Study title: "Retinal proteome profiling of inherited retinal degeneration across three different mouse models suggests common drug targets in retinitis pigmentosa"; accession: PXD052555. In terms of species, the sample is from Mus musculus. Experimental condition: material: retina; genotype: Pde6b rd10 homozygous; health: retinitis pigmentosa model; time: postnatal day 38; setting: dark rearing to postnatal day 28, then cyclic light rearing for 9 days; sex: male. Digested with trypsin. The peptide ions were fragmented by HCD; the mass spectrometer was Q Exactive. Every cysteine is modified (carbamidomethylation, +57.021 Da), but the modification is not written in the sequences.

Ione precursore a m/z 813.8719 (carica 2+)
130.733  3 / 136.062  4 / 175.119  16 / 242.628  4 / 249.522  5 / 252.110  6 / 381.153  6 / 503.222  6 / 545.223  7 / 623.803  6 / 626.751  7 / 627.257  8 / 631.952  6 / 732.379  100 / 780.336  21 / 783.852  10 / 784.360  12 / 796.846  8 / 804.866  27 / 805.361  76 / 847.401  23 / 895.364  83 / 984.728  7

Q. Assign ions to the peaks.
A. 175.119 (y1); 252.110 (b2); 381.153 (b3); 545.223 (b9^2); 623.803 (y10^2); 626.751 (b10^2); 627.257 (b10^2 isotope); 732.379 (y6); 780.336 (b6); 804.866 (precursor-H2O^2); 805.361 (precursor-NH3^2); 847.401 (y7); 895.364 (b7)

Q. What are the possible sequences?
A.
1) HNERQDDHGYISR, probability 99%

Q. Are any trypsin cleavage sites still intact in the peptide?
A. It contains 1, located after R4.

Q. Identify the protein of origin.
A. Alpha-crystallin A chain (Cryaa, P24622), residues 123 to 135.